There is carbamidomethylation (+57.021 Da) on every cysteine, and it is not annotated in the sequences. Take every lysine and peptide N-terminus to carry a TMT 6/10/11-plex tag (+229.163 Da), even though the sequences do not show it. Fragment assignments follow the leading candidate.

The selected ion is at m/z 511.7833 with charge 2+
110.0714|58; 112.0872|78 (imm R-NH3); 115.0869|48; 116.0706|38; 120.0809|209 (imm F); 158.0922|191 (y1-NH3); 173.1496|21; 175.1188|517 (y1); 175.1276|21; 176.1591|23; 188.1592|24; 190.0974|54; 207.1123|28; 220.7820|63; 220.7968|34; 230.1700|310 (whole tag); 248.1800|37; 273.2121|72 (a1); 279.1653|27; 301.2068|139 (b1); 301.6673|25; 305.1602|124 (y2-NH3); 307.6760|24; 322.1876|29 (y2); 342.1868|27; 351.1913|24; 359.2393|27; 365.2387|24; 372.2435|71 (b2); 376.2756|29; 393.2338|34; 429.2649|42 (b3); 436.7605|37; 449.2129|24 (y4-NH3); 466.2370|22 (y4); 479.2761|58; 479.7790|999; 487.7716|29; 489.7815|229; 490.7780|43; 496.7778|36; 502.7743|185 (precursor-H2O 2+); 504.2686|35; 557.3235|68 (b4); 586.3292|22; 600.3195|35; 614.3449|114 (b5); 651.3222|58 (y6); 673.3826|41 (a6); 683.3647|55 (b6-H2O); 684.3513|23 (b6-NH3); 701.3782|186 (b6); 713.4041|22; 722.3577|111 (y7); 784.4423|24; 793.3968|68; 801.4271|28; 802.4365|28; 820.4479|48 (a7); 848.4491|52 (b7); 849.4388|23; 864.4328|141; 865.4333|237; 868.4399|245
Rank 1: AAGQGSFR, 99%
Calculated mass: 1021.5508 Da | Explained intensity: 48% | Cleavages seen: 7 of 7 | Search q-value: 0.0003 | From protein: 3-phosphoshikimate 1-carboxyvinyltransferase (aroA, A0ABX6NGV2) | Protein's organism: Oceanidesulfovibrio marinus | Specificity: one end was not made by the enzyme | Residues the ladder does not order: none

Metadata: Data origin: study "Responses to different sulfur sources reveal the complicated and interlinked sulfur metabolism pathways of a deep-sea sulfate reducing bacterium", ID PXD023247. Species sampled: Oceanidesulfovibrio marinus. Sample details: run type: fraction series; strain: CS1; material: cells. Protein digestion was performed with trypsin. Instrument: Q Exactive Plus; fragmentation: HCD.